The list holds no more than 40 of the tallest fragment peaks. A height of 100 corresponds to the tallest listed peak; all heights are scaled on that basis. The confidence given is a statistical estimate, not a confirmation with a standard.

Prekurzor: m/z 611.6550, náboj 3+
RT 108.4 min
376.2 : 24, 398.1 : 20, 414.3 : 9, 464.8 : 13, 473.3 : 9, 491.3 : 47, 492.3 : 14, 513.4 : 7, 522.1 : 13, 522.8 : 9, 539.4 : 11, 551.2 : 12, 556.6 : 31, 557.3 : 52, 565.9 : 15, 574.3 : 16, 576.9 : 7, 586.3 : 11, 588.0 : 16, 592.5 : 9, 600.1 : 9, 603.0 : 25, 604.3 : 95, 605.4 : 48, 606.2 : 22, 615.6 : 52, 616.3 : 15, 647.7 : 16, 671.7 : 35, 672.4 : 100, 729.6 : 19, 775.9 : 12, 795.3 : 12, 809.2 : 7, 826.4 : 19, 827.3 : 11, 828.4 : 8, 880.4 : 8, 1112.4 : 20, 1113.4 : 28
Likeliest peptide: [TMT6plex]-TM[Oxidation]YWTDSVLDK[TMT6plex] 90%
Mods: a TMT 6/10/11-plex tag on the N-terminus, oxidation on M2 and a TMT 6/10/11-plex tag on K11; Bond coverage: 5 of 10; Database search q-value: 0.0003; Species: Homo sapiens; Order not shown by the fragments: T1-T5, D6-S7
Assignments:
376.2  y1+
464.8  b5++
473.3  y2-H2O+
491.3  y2+
492.3  y2+ iso1
513.4  b6-H2O++
556.6  b7-H2O++
565.9  b7++
586.3  y3-H2O+
588.0  y8-H2O++
604.3  y3+
605.4  y3+ iso1
615.6  b8++
671.7  b9++
729.6  b10++
809.2  b4-H2O+
1112.4  b7-H2O+

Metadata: The sample under study is from Homo sapiens. Digestion enzyme: trypsin. Spectra from Orbitrap Fusion, fragmentation method CID. Fragment tolerance: 0.5 m/z.